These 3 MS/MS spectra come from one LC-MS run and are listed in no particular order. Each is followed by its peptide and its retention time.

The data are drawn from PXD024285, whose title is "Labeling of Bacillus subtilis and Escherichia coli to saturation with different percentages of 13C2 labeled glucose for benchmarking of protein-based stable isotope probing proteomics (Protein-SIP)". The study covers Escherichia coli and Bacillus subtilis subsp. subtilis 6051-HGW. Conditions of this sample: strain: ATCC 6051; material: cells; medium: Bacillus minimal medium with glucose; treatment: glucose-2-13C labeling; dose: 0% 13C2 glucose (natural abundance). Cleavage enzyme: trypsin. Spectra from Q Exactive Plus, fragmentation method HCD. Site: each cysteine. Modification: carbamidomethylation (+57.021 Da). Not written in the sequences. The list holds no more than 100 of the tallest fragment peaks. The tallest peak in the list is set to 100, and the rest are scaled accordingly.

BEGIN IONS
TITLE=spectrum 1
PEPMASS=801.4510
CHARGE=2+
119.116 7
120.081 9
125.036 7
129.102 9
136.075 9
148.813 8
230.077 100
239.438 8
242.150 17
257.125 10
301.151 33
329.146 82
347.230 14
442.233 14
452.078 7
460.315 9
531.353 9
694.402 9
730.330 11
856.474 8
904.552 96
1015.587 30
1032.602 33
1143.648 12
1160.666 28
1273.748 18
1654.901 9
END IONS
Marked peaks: {"y3 +TVK": 347.230, "y4 +L": 460.315, "y5 +A": 531.353, "y6 +Y": 694.402, "y8 +PL": 904.552, "y9 +Q": 1032.602, "y10 +Q": 1160.666, "y11 +L": 1273.748, "b3 +N(deam)GG": 230.077, "b4 +V": 329.146, "b5 +L": 442.233, "y1-H2O": 129.102, "y9-NH3": 1015.587, "y10-NH3": 1143.648, "a4": 301.151, "internal LQ": 242.150, "internal QQ": 257.125, "imm Y": 136.075}
Peptide matches: {"N(deam)GGVLQQPLYALTVK": "95%"}
RT: 97.9 min

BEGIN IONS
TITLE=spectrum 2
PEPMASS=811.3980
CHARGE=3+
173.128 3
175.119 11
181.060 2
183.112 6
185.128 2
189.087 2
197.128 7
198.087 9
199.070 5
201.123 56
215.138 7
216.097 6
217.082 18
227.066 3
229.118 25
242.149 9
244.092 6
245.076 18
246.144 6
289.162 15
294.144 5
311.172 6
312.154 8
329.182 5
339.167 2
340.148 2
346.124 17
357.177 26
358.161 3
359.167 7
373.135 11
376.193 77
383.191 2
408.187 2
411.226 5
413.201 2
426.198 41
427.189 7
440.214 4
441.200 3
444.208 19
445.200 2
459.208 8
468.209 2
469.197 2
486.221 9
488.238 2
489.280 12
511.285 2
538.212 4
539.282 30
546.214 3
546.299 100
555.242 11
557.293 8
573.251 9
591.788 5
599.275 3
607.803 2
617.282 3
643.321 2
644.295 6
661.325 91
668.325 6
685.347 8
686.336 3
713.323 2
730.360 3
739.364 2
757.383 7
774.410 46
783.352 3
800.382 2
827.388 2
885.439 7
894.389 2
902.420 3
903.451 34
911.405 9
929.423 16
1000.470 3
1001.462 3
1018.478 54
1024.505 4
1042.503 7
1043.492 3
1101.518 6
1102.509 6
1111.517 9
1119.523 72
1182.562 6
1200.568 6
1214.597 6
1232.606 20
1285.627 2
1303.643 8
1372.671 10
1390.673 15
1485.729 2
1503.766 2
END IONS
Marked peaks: {"y1 +R": 175.119, "y2 +N": 289.162, "y3 +S": 376.193, "y4 +I": 489.280, "y5 +G": 546.299, "y6 +D": 661.325, "y7 +I": 774.410, "y8 +E": 903.451, "y9 +D": 1018.478, "y10 +T": 1119.523, "y11 +L": 1232.606, "y12 +A": 1303.643, "y13 +S": 1390.673, "y14 +I": 1503.766, "b2 +DL": 229.118, "b3 +Q": 357.177, "b4 +S": 444.208, "b5 +I": 557.293, "b6 +Q": 685.347, "b7 +D": 800.382, "b8 +E": 929.423, "b9 +I": 1042.503, "b11 +SA": 1200.568, "y3-NH3": 359.167, "y6-H2O": 643.321, "y6-NH3": 644.295, "y7-NH3": 757.383, "y8-H2O": 885.439, "y9-H2O": 1000.470, "y9-NH3": 1001.462, "y10-H2O": 1101.518, "y10-NH3": 1102.509, "y11-H2O": 1214.597, "y11-H2O++": 607.803, "y12-H2O": 1285.627, "y13-H2O": 1372.671, "b3-H2O": 339.167, "b3-NH3": 340.148, "b4-H2O": 426.198, "b5-H2O": 539.282, "b6-NH3": 668.325, "b7-NH3": 783.352, "b8-H2O": 911.405, "b9-H2O": 1024.505, "b10-H2O": 1111.517, "b11-H2O": 1182.562, "a2": 201.123, "a3": 329.182, "internal AL": 185.128, "internal TD-CO": 189.087, "internal LT-H2O": 197.128, "internal QS-H2O": 198.087, "internal TD-H2O": 199.070, "internal LT": 215.138, "internal QS": 216.097, "internal TD": 217.082, "internal DE-H2O": 227.066, "internal LQ": 242.149, "internal QD": 244.092, "internal DE": 245.076, "internal TDE": 346.124, "internal DEI": 358.161, "internal QDE": 373.135, "internal LTDE": 459.208, "internal IQDE": 486.221}
Peptide matches: {"DLQSIQDEISALTDEIDGISNR": "99%"}
RT: 123.8 min

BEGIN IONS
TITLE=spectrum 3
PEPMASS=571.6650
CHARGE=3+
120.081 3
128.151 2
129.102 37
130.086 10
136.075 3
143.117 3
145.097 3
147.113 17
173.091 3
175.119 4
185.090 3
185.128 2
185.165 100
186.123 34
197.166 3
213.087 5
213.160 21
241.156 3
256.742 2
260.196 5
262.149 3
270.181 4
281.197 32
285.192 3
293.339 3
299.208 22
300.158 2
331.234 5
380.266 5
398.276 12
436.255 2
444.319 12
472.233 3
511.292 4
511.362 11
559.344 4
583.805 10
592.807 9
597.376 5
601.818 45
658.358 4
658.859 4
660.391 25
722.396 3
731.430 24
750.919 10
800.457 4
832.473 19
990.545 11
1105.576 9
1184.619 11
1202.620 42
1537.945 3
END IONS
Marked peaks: {"y1 +K": 147.113, "y2 +L": 260.196, "y3 +A": 331.234, "y4 +L": 444.319, "y5 +D": 559.344, "y6 +T": 660.391, "y7 +A": 731.430, "y8 +T": 832.473, "y10 +GT": 990.545, "y11 +N(deam)": 1105.576, "y12 +P": 1202.620, "y12++": 601.818, "y13++ +L": 658.358, "y14++ +K": 722.396, "y15++ +G": 750.919, "y16++ +V": 800.457, "b2 +LV": 213.160, "b3 +G": 270.181, "b4 +K": 398.276, "b5 +L": 511.362, "y1-H2O": 129.102, "y1-NH3": 130.086, "y12-H2O": 1184.619, "y12-H2O++": 592.807, "b4-H2O": 380.266, "a2": 185.165, "internal TA-CO": 145.097, "internal TA": 173.091, "internal PN(deam)-CO": 185.090, "internal LA": 185.128, "internal GK": 186.123, "internal PN(deam)": 213.087, "internal VGK": 285.192, "internal GKL": 299.208, "y13++ iso1": 658.859}
Peptide matches: {"LVGKLPN(deam)GTTATDLALK": "99%"}
RT: 71.7 min